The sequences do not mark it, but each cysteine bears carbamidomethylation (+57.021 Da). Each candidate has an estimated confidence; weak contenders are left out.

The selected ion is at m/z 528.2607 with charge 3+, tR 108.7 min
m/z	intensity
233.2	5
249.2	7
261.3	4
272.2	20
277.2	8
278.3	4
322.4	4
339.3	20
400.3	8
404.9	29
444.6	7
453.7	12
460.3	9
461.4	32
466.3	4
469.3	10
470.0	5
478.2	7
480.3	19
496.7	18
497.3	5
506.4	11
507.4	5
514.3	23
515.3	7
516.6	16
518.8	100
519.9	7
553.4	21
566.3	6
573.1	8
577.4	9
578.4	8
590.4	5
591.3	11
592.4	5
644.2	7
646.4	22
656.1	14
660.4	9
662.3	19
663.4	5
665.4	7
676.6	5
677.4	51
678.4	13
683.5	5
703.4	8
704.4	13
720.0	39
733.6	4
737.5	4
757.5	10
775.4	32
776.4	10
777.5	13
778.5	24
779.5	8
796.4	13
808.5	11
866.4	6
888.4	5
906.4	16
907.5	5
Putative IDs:
#1 GSFGELALMYNQPR | 0.99
Elemental formula: C70H107N19O21S | Theoretical neutral mass: 1581.7610 Da | Error: -0.4 ppm | Share of listed intensity explained: 53% | Backbone bonds with an ion: 10 of 13 | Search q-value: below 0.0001 | Neutral mass: 1581.760 Da
Labelled peaks: 272.2 y2, 339.3 y5^2+, 400.3 y3, 404.9 y6^2+, 453.7 b9^2+, 460.3 b5-H2O, 461.4 y7^2+, 478.2 b5, 496.7 y8^2+, 514.3 y4, 515.3 y4 isotope, 553.4 y9^2+, 591.3 b6, 646.4 y11^2+, 660.4 y5-NH3, 662.3 b7, 663.4 b7 isotope, 677.4 y5, 678.4 y5 isotope, 720.0 y12^2+, 775.4 b8, 776.4 b8 isotope, 808.5 y6, 888.4 b9-H2O, 906.4 b9, 907.5 b9 isotope

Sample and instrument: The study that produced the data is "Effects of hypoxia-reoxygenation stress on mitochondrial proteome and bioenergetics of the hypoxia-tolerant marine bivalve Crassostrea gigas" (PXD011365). Source organism: Magallana gigas. Recorded for this sample: material: gill mitochondria; extract: phosphoprotein-enriched mitochondrial proteins. Protease for the digest: trypsin. Fragmentation technique: CID. Low-resolution MS/MS; allow 0.5 m/z on fragment masses.